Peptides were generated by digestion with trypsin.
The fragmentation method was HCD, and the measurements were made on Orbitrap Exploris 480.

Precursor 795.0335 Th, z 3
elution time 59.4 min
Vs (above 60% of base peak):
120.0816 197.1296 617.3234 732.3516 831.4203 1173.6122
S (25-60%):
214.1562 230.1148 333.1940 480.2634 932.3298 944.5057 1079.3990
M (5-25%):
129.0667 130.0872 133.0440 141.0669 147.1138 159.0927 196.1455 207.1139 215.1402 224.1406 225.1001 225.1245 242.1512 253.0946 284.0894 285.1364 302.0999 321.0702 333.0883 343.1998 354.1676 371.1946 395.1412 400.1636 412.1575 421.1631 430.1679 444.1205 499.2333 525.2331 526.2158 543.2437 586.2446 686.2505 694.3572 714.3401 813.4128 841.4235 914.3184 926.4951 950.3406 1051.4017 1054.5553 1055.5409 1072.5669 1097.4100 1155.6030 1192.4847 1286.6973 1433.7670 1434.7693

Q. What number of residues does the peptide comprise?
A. A total of 19 residues.

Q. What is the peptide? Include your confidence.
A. QLEGDC(cam)C(cam)SFITQLVN(deam)HFWK (0.99)

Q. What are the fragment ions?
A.
immonium F 120.08
y5+ 732.35
IT-H2O internal 197.13
y9+ 1173.61
y4+ 617.32
y6+ 831.42
a2+ 214.16
y7+ 944.51
b9-H2O+ 1079.40
b8-H2O+ 932.33
y3+ 480.26
y2+ 333.19
TQ internal 230.11
y8-NH3+ 1055.54
b2-NH3+ 225.12
y8+ 1072.57
y10+ 1286.70
b2+ 242.15
immonium C(cam) 133.04
y1+ 147.11
N(deam)HF internal 400.16
b9+ 1097.41
y9-H2O+ 1155.60
b5-NH3+ 526.22
b5-H2O+ 525.23
b8+ 950.34
EGD-H2O internal 284.09
b3-NH3+ 354.17
VN(deam)HF internal 499.23
HF internal 285.14
a3+ 343.20
b5+ 543.24
y1-NH3+ 130.09
N(deam)H internal 253.09
N(deam)H-CO internal 225.10
b6-NH3+ 686.25
b2-H2O+ 224.14
b10-H2O+ 1192.48
EGD internal 302.10
N(deam)HFW internal 586.24
IT internal 215.14
y11+ isotope 1434.77
y11+ 1433.77
b3+ 371.19
C(cam)C(cam) internal 321.07
immonium W 159.09
GDC(cam) internal 333.09
C(cam)SF internal 395.14

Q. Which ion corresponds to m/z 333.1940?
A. The signal at m/z 333.1940 corresponds to y2+, namely the last 2 residues (WK), charge 1+.

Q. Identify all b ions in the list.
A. b2, b3, b5, b8 and b9.

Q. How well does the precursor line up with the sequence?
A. m/z calculated: 795.0330. Resulting error: +0.6 ppm.